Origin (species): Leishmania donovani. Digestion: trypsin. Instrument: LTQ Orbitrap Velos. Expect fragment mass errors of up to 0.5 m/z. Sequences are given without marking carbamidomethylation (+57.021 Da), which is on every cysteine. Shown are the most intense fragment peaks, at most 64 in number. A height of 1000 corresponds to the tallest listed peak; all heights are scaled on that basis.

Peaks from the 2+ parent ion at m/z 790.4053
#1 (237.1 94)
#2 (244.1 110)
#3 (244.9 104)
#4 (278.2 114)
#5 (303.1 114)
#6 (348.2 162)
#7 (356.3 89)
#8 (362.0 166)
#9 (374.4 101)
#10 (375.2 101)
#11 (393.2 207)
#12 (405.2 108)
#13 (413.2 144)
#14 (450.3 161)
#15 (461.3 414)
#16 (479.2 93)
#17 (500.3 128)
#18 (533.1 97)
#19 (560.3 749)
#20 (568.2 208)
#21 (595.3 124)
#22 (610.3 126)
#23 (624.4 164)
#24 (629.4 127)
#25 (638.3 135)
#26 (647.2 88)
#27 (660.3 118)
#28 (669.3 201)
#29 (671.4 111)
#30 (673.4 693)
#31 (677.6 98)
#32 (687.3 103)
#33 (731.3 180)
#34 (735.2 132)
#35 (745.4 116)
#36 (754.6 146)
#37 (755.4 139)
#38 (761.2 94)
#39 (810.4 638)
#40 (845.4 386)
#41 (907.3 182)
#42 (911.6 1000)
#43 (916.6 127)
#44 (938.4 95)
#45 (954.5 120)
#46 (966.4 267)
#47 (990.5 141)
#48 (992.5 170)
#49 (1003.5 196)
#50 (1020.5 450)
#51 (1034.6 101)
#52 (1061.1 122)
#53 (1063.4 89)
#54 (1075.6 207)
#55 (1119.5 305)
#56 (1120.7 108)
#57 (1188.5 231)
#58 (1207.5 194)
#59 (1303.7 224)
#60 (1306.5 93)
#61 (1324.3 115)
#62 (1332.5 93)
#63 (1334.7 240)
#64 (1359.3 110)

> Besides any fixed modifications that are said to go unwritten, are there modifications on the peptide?
None to report.

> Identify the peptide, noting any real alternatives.
LYDNYTHIVSQAR
P(correct): 0.99

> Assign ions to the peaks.
911.6 y8, 560.3 y5, 673.4 y6, 810.4 y7, 1020.5 b8, 461.3 y4, 1119.5 b9, 1334.7 b11, 1188.5 y10, 1303.7 y11, 669.3 b5, 1003.5 b8-NH3, 907.3 b7, 1120.7 b9 isotope, 374.4 y3, 356.3 y3-H2O

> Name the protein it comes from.
Mevalonate kinase (CGC21_12020, A0A3S7X459), residues 219 to 231 (not unique: other genes encoding it, 1).

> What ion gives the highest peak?
For m/z 911.6, the assignment is y8: the last 8 residues (THIVSQAR), charge 1+.